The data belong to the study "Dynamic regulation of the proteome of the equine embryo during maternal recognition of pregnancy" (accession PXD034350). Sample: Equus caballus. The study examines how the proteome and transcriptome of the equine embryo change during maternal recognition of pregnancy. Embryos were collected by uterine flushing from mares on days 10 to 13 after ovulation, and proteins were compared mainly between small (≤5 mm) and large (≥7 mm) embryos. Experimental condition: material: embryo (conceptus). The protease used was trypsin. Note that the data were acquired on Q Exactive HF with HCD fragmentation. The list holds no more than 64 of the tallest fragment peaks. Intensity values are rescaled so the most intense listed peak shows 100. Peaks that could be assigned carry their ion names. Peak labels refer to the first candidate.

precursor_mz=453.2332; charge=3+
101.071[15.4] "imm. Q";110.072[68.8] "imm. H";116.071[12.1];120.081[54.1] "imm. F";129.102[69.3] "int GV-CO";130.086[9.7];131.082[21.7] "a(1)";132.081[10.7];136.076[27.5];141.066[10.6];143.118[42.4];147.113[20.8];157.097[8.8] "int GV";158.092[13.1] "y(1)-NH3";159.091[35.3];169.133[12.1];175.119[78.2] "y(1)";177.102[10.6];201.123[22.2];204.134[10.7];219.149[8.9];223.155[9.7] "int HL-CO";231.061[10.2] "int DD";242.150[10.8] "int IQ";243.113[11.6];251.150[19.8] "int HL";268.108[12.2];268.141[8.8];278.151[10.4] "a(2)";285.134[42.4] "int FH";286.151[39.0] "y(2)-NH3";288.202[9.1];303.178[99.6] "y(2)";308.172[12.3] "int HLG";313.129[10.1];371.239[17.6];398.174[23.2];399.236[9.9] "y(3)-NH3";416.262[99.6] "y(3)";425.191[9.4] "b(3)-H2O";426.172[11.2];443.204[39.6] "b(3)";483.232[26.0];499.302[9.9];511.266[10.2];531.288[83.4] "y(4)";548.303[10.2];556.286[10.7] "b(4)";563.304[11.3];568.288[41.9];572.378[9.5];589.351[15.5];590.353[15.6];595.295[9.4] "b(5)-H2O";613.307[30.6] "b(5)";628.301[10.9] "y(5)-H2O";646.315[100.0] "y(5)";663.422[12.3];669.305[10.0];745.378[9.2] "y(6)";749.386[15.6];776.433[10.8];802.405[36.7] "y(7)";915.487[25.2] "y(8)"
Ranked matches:
  [Carbamidomethyl]-TFHLGVDDIQR: moderate, 70%
  TFH[Carbamidomethyl]LGVDDIQR: very weak, 5%
  anything else: very weak, 25%